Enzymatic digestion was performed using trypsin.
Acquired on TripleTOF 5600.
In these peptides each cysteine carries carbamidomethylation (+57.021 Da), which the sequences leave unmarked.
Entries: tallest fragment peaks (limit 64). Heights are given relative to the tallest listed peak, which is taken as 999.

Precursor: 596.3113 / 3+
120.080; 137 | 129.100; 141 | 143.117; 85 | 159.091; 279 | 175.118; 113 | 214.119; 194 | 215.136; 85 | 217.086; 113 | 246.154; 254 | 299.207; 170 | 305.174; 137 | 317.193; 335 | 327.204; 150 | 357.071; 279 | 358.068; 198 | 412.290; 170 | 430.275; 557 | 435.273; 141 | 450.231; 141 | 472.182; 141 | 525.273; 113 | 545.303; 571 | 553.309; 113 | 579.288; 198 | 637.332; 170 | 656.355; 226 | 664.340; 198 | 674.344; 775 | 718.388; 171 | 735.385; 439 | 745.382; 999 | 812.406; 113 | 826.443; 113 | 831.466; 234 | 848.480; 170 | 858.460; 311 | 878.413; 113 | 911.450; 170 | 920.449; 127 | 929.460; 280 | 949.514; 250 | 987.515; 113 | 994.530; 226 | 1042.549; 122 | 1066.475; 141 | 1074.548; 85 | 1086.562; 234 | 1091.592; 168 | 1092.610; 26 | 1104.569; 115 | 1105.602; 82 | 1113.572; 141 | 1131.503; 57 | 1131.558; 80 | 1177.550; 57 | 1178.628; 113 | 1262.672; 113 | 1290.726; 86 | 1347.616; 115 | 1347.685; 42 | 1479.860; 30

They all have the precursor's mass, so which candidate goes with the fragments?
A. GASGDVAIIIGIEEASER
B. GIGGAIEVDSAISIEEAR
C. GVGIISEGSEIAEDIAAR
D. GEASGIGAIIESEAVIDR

C, peptide GVGIISEGSEIAEDIAAR. Count of matched b and y ions: 1 for A, 3 for B, 18 for C and 1 for D.

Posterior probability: 99%
Peak assignments: a2+ = 129.100, y1+ = 175.118, b3+ = 214.119, y2+ = 246.154, a4+ = 299.207, y3+ = 317.193, b4+ = 327.204, y4+ = 430.275, y15+++ = 525.273, y5+ = 545.303, b7+ = 656.355, y6+ = 674.344, y7+ = 745.382, y8+ = 858.460, b10-H2O+ = 911.450, b10+ = 929.460, y9+ = 987.515, b11+ = 1042.549, y10+ = 1074.548, b12+ = 1113.572, y11+ = 1131.558, y13+ = 1347.616